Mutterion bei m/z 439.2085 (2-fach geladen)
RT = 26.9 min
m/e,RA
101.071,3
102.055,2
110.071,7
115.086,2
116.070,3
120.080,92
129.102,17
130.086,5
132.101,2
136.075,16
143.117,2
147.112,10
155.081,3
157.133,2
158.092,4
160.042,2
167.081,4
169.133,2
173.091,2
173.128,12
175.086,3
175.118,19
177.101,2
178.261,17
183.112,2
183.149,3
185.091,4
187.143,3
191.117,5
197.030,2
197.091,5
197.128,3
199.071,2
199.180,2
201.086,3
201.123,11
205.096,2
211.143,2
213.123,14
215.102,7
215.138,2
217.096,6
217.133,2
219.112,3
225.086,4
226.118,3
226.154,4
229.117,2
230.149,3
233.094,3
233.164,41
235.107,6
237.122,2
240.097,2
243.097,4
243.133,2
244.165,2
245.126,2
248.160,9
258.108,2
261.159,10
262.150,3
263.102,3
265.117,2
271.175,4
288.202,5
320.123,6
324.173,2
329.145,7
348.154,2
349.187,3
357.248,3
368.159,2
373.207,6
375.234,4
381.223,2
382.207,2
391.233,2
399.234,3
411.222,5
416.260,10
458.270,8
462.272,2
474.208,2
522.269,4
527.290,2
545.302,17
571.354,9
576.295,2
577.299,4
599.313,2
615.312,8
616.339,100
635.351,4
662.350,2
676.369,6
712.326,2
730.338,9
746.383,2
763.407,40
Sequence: FDGFYTK, 0.99
Modifications: none | Molecular formula: C43H56N8O12 | Monoisotopic mass: 876.4018 Da | Mass error: +0.8 ppm | Explained intensity: 27% | Backbone bonds with an ion: 6 of 6 | Precursor neutral mass: 876.402 Da | Residues whose order the peaks leave open: none
Assigned peaks: 120.080 is imm(F), 129.102 is y1-H2O, 130.086 is y1-NH3, 136.075 is imm(Y), 147.112 is y1, 230.149 is y2-H2O, 235.107 is a2, 248.160 is y2, 263.102 is b2, 320.123 is b3, 368.159 is internal-GFY, 411.222 is y3, 615.312 is y5, 712.326 is y6-H2O, 730.338 is y6

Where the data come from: Digestion was done with trypsin. Fragmentation: HCD; instrument: Orbitrap Fusion Lumos.